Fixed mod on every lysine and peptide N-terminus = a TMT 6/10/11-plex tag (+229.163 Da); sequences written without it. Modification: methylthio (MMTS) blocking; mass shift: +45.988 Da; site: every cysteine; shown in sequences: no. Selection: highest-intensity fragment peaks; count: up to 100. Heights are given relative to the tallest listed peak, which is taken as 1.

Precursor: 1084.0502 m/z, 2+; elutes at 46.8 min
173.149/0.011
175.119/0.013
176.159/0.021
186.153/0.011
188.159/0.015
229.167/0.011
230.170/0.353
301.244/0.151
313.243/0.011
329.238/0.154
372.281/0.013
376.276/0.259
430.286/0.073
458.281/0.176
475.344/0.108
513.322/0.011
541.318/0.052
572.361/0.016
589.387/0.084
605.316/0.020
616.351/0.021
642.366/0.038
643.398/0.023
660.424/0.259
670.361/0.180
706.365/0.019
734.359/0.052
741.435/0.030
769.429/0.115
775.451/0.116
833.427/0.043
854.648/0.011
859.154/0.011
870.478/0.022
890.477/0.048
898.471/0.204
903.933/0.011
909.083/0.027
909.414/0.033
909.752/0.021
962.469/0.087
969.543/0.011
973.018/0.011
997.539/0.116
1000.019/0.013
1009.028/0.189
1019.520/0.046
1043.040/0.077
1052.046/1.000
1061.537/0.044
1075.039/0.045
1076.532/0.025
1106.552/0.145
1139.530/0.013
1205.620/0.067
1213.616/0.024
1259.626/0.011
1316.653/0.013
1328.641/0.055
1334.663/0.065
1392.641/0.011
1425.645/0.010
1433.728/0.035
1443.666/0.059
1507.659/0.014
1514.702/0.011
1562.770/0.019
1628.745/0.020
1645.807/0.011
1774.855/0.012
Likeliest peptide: VEM(ox)EVEVSEDDANVK (very strong)
Elemental formula: C85[13C]8H153N19[15N]2O35S
Mass error: +4.2 ppm
Share of listed intensity explained: 86%
Protein's organism: Mus musculus
Order taken from the database: none
Annotated peaks: 230.170 intact tag | 301.244 a1 | 329.238 b1 | 376.276 y1 | 430.286 a2 | 458.281 b2 | 475.344 y2 | 541.318 b3-CH4SO | 572.361 y3-NH3 | 589.387 y3 | 605.316 b3 | 643.398 y4-NH3 | 660.424 y4 | 670.361 b4-CH4SO | 706.365 a4 | 734.359 b4 | 769.429 b5-CH4SO | 775.451 y5 | 833.427 b5 | 890.477 y6 | 898.471 b6-CH4SO | 962.469 b6 | 997.539 b7-CH4SO | 1019.520 y7 | 1052.046 prec-CH4SO++ | 1061.537 b7 | 1075.039 prec-H2O++ | 1106.552 y8 | 1205.620 y9 | 1213.616 b9-CH4SO | 1316.653 y10-H2O | 1328.641 b10-CH4SO | 1334.663 y10 | 1392.641 b10 | 1433.728 y11 | 1443.666 b11-CH4SO | 1507.659 b11 | 1514.702 b12-CH4SO | 1562.770 y12 | 1628.745 b13-CH4SO | 1645.807 y13-CH4SO | 1774.855 y14-CH4SO

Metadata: organism=Mus musculus. The proteins had been digested by trypsin. Which instrument? Orbitrap Fusion Lumos.